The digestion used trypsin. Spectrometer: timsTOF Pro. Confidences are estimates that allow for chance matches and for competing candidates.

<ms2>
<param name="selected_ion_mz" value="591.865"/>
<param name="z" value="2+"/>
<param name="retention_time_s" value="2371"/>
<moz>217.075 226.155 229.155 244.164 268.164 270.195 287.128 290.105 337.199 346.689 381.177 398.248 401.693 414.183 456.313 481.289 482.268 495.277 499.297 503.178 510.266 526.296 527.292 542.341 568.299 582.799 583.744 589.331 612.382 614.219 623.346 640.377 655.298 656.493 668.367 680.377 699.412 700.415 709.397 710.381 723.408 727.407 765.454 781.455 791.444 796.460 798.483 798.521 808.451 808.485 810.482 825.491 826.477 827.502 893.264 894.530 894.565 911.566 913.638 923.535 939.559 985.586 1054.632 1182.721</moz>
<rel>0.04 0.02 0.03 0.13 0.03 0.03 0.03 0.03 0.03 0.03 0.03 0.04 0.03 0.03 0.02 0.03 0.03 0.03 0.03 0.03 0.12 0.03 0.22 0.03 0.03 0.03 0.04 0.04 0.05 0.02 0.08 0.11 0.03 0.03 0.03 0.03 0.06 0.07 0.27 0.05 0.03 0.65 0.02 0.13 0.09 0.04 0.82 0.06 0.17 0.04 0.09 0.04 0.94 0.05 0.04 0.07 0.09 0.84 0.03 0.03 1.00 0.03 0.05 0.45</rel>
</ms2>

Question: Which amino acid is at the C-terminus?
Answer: It is lysine (K).

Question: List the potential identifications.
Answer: RLQELSVLPK [0.99]

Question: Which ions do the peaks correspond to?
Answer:
226.155 → y2-H2O
244.164 → y2
270.195 → b2
398.248 → b3
456.313 → y4
499.297 → a4
510.266 → b4-NH3
527.292 → b4
612.382 → a5
623.346 → b5-NH3
640.377 → b5
699.412 → a6
709.397 → b6-H2O
710.381 → b6-NH3
727.407 → b6
798.483 → a7
826.477 → b7
911.566 → a8
939.559 → b8
1182.721 → p

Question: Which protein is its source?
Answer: TGF-beta family profile domain-containing protein (GSONMT00070211001, A0A060VY79, Oncorhynchus mykiss), residues 415 to 424; it is shared, with other genes numbering 5.

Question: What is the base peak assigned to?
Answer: The ion at m/z 939.559 is b8, corresponding to the first 8 residues (RLQELSVL), charge 1+.

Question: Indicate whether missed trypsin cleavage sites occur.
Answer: Missed cleavage count: 1; located after R1.

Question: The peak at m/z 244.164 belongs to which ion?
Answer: It is y2 at m/z 244.164: the last 2 residues (PK), charge 1+.